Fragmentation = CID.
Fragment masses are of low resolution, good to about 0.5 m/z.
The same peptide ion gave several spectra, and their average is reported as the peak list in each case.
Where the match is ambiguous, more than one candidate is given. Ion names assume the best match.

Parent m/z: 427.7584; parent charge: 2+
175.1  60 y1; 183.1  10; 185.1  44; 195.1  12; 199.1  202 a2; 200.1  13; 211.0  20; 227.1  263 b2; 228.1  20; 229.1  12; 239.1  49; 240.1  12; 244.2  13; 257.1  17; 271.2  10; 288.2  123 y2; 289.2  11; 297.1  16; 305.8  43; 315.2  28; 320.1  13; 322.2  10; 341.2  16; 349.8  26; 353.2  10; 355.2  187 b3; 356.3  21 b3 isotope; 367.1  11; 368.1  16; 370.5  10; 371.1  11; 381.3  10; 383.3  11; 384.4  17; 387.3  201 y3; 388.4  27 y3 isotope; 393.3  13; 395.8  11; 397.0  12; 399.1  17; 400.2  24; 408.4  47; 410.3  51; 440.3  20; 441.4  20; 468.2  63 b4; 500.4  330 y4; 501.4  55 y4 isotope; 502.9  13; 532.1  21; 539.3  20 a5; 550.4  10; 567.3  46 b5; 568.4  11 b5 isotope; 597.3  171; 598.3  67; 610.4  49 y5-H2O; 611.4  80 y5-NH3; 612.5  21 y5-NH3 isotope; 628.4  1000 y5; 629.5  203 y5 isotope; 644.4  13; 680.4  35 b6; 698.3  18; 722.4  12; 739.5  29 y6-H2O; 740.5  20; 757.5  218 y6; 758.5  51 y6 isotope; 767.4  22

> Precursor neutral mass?
M = (m/z − 1.00728) × 2 = 853.502 Da.

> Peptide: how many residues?
7 residues.

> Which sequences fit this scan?
PEQLVLR
Confidence: 0.99

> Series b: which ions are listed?
b2, b3, b4, b5 and b6.

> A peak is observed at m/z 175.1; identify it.
Peak at m/z 175.1, assigned y1: the last residue (R), charge 1+.

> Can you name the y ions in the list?
y1, y2, y3, y4, y5 and y6.

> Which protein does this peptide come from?
Small ribosomal subunit protein RACK1 (cpc2, Q10281), residues 2 to 8.